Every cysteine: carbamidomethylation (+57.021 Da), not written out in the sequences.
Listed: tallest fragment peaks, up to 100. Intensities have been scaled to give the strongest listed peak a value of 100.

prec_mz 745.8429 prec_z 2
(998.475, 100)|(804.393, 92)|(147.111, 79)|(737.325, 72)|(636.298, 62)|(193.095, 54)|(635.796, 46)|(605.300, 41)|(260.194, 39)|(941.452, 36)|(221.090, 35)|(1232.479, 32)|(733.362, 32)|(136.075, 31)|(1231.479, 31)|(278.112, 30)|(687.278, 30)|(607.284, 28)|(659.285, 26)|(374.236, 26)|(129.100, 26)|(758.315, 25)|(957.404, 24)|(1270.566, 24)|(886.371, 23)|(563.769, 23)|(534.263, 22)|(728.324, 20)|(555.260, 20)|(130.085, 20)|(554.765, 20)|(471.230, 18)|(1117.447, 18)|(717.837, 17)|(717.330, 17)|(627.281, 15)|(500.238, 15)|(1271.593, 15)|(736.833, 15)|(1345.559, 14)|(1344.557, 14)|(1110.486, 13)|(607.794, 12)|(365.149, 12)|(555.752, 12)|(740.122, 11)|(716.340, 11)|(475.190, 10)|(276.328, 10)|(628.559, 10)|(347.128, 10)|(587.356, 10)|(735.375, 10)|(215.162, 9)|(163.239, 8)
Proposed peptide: GYGSQGHAQACNLK [0.99]
Calculated mass: 1489.6732 Da
Error: -1.3 ppm
Explained intensity: 86%
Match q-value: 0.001
Measured neutral mass: 1489.671 Da
Specificity: one end was not made by the enzyme
Order not fixed by the main ion series: none
Identified fragments: {"y9": 998.475, "y7": 804.393, "y1": 147.111, "precursor-NH3++": 737.325, "y12++ 13C": 636.298, "a2": 193.095, "y12++": 635.796, "y5": 605.300, "y2": 260.194, "y8": 941.452, "b2": 221.090, "b12 13C": 1232.479, "y6": 733.362, "imm(Y)": 136.075, "b12": 1231.479, "b3": 278.112, "b7": 687.278, "y11++": 607.284, "a7": 659.285, "y3": 374.236, "y1-H2O": 129.100, "b8": 758.315, "b10": 957.404, "b9": 886.371, "y10++": 563.769, "y4": 534.263, "y10-NH3++": 555.260, "y1-NH3": 130.085, "y8++": 471.230, "b11": 1117.447, "y13++ 13C": 717.837, "y13++": 717.330, "y12-NH3++": 627.281, "precursor-H2O++": 736.833, "b13 13C": 1345.559, "b13": 1344.557, "y6-NH3": 716.340, "b5-H2O": 475.190, "b4-H2O": 347.128}

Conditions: Proteins were cut into peptides with trypsin. Instrument = Orbitrap Exploris 480; fragmentation = HCD.